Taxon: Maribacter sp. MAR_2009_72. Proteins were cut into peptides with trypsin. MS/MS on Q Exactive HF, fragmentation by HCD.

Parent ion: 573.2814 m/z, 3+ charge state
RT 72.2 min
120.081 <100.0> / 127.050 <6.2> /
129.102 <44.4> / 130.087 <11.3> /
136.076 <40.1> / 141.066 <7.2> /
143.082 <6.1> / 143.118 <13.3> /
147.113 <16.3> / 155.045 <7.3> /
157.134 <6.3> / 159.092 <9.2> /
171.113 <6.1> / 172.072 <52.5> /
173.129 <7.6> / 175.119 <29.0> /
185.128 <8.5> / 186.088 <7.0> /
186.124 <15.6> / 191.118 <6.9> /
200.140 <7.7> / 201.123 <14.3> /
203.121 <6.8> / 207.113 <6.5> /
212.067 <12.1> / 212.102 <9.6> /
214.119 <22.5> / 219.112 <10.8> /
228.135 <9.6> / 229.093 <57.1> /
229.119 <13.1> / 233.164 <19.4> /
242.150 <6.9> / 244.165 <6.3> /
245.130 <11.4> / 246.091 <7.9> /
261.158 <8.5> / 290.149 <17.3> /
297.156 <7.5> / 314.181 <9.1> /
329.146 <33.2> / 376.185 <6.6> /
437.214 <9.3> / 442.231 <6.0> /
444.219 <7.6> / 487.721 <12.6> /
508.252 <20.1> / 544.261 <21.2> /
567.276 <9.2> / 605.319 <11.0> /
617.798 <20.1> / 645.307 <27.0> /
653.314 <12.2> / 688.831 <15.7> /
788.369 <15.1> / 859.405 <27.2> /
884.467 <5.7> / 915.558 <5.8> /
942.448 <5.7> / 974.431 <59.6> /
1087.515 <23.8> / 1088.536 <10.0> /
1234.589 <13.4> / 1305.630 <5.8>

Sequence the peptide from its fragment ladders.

For precursor m/z 573.2814 and charge 3+: neutral mass 1716.822 Da.

Here is the y series, read from the C-terminus and starting from water plus a proton (19.018):
y1 175.119: +156.101 = R
y2 290.149: +115.030 = D
y3 437.214: +147.065 = F
y4 508.252: +71.038 = A
y5 645.307: +137.055 = H
y6 788.369: +143.062 = E(+14.02)
y7 859.405: +71.036 = A
y8 974.431: +115.026 = D
y9 1087.515: +113.084 = L/I
y10 1234.589: +147.074 = F
y11 1305.630: +71.041 = A
MH+ exceeds the last y ion by 412.20, corresponding to a gap, left open

b ladder from the N-terminus, baseline proton = 1.007:
b2 172.072: +171.065 = a gap that could be G + N
b3 229.093: +57.021 = G

Joining the ladders at b 229.093 and y 1305.630: 184.11 = a gap that could be A + L/I

What the steps support is (171.065 Da)G(184.11 Da)AFLDAE[Methyl]HAFDR; they leave the rest open. I and L are not distinguished.

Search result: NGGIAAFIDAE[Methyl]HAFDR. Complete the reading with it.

Gap 171.065 -> NG (171.064)
Gap 184.11 -> IA (184.121)
The peptide's calculated mass is 1716.822 Da.

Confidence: fairly confident
Labelled peaks:
mz,ion
120.081,immonium F
143.082,AA internal
143.118,GI-CO internal
155.045,b2-NH3
157.134,IA-CO internal
171.113,GI internal
172.072,b2
175.119,y1
185.128,IA internal
201.123,ID-CO internal
212.067,b3-NH3
219.112,y3++
228.135,GGI internal
229.093,b3
229.119,ID internal
233.164,FI-CO internal
242.150,GIA internal
261.158,FI internal
290.149,y2
376.185,FID internal
437.214,y3
487.721,y8++
508.252,y4
544.261,y9++
567.276,p-H2O+++
617.798,y10++
645.307,y5
653.314,y11++
688.831,y12++
788.369,y6
859.405,y7
974.431,y8
1087.515,y9
1234.589,y10
1305.630,y11